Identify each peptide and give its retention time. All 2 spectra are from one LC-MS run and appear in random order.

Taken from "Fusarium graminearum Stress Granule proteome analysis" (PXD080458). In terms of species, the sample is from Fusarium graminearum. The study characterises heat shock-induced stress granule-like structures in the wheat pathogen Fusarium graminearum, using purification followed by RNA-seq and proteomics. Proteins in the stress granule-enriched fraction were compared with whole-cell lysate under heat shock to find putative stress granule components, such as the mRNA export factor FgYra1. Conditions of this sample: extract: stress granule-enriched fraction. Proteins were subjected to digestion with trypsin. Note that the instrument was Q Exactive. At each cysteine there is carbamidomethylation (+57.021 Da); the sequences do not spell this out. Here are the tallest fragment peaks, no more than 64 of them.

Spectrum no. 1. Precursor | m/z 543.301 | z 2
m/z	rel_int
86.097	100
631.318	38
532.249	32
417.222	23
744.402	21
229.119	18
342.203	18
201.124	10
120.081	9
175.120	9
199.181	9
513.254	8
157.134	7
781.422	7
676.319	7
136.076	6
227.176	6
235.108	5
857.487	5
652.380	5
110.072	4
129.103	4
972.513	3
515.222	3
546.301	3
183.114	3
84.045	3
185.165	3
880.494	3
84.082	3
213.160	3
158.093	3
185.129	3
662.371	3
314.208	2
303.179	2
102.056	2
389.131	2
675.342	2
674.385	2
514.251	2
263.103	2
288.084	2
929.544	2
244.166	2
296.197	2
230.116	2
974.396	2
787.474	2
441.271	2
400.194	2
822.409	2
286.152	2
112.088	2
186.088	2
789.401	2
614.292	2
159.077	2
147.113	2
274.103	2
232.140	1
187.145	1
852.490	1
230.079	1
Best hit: LDILVN[+0.9840]NAGR (confidence 98%)
Fragment assignments: y1 = 175.120 | y2 = 232.140 | y3 = 303.179 | y4 = 417.222 | y5 = 532.249 | y6 = 631.318 | y7 = 744.402 | y8 = 857.487 | y9 = 972.513 | b2 = 229.119 | b3 = 342.203 | y1-NH3 = 158.093 | y3-NH3 = 286.152 | y4-NH3 = 400.194 | y5-NH3 = 515.222 | y6-NH3 = 614.292 | a2 = 201.124 | a3 = 314.208 | internal LV-CO = 185.165 | internal NA = 186.088 | internal IL-CO = 199.181 | internal LV = 213.160 | internal IL = 227.176 | internal N[+0.9840]N = 230.079 | internal DILV = 441.271 | imm L/I = 86.097 | imm R-NH3 = 112.088
Elution time: 38.6 minutes

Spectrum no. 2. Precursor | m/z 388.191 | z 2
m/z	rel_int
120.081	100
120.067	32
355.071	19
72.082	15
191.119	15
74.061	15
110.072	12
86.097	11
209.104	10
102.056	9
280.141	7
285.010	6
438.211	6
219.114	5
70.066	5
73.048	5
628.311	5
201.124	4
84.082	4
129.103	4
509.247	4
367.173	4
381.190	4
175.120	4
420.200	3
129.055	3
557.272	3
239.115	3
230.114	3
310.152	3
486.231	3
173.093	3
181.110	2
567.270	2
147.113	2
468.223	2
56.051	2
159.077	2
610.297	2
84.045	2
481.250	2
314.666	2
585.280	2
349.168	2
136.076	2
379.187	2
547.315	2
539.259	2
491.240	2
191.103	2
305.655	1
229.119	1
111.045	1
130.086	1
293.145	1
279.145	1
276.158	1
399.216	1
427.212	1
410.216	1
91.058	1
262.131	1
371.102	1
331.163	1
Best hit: FAAHTGAT (confidence 99%)
Fragment assignments: y1 = 120.067 | y2 = 191.103 | y4 = 349.168 | y5 = 486.231 | y6 = 557.272 | y7 = 628.311 | b2 = 219.114 | b4 = 427.212 | b6 = 585.280 | b6 2+ = 293.145 | y1-H2O = 102.056 | y2-H2O = 173.093 | y3-H2O = 230.114 | y4-H2O = 331.163 | y5-H2O = 468.223 | y6-H2O = 539.259 | y7-H2O = 610.297 | y7-H2O 2+ = 305.655 | b6-H2O = 567.270 | a2 = 191.119 | a4 = 399.216 | p-H2O 2+ = 379.187 | internal TG = 159.077 | internal AH-CO = 181.110 | internal AH = 209.104 | internal HT = 239.115 | internal AAH = 280.141 | internal AHT = 310.152 | internal AHTG = 367.173 | internal AAHT = 381.190 | imm T = 74.061 | imm H = 110.072 | imm F = 120.081
Elution time: 13.4 minutes